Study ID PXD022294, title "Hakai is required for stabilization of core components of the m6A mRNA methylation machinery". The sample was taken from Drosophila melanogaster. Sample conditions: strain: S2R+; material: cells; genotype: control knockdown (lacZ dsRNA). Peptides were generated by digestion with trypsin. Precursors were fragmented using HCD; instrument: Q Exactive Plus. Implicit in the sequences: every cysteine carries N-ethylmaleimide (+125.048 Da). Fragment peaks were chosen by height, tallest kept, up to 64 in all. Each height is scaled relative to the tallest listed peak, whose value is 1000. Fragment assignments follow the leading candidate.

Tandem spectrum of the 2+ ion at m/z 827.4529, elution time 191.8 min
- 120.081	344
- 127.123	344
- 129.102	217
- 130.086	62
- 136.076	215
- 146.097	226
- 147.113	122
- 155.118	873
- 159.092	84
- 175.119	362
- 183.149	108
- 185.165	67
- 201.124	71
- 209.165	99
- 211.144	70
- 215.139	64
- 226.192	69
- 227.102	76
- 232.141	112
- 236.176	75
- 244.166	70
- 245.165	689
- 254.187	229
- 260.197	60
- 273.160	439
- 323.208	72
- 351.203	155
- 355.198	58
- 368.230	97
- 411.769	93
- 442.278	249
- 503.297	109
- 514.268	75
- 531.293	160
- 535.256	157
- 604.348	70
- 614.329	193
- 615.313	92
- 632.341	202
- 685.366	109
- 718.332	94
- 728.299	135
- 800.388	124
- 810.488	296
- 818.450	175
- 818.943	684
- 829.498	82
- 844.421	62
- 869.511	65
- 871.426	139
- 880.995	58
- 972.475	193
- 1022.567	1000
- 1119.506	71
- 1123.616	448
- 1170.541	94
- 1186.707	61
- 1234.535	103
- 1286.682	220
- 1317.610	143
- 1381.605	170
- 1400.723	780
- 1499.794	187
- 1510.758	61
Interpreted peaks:
* 175.119 = y1 +R
* 810.488 = y6
* 1022.567 = y8 +PD
* 1123.616 = y9 +T
* 1286.682 = y10 +Y
* 1400.723 = y11 +N
* 1499.794 = y12 +V
* 155.118 = b1 +[Delta:H(2)C(2)]-K
* 254.187 = b2 +V
* 368.230 = b3 +N
* 531.293 = b4 +Y
* 632.341 = b5 +T
* 844.421 = b7 +PD
* 236.176 = b2-H2O
* 351.203 = b3-NH3
* 514.268 = b4-NH3
* 614.329 = b5-H2O
* 615.313 = b5-NH3
* 127.123 = a1
* 226.192 = a2
* 503.297 = a4
* 604.348 = a5
* 818.450 = parent-H2O²⁺
* 818.943 = parent-NH3²⁺
* 120.081 = imm F
* 136.076 = imm Y
Peptide call: [Delta:H(2)C(2)]-KVNYTPDYVFLLR (fairly confident, 90%)
PTMs: an acetaldehyde adduct on the N-terminus; Matched intensity: 60%; Cleavages seen: 7 of 12; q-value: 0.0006; Source protein: Clathrin heavy chain (Chc, P29742); Measured neutral mass: 1652.891 Da